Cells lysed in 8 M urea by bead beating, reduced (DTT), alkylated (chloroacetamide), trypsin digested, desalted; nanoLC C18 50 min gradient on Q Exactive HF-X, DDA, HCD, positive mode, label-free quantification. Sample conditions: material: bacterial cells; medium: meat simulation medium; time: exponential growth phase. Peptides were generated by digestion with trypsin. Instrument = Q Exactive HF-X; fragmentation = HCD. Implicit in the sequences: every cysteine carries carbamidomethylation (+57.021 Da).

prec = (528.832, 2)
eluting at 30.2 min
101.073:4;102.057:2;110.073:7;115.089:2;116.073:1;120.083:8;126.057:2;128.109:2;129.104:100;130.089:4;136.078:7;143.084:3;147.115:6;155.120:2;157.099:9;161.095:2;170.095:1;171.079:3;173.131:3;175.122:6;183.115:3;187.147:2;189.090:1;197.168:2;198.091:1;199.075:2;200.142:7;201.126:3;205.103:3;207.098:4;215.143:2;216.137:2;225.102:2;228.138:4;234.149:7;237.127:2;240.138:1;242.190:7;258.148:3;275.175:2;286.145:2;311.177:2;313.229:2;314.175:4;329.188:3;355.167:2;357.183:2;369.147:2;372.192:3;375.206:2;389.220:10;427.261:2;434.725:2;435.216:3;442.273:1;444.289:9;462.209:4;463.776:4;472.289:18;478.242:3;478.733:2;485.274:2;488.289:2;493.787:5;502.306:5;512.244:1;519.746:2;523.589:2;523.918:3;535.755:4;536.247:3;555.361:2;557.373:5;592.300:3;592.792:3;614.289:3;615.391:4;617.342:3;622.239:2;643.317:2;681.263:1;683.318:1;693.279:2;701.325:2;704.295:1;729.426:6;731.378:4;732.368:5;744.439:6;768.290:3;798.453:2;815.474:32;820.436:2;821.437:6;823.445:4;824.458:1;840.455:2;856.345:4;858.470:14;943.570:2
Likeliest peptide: IKAEIINQK
Probability: 99%
Modified residues: none; Chemical formula: C47H85N13O14; Matched intensity: 49%; Backbone bonds with an ion: 8 of 8; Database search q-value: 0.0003
Explained peaks:
mz,ion
101.073,immonium Q
102.057,immonium E
129.104,y1-H2O
130.089,y1-NH3
147.115,y1
242.190,b2
258.148,y2-NH3
275.175,y2
311.177,KAE-H2O internal
313.229,b3
314.175,AEI internal
329.188,KAE internal
372.192,y3-NH3
389.220,y3
427.261,AEII internal
442.273,b4
463.776,y8-NH3++
472.289,y8++
485.274,y4-NH3
502.306,y4
555.361,b5
615.391,y5
744.439,y6
798.453,y7-NH3
815.474,y7
943.570,y8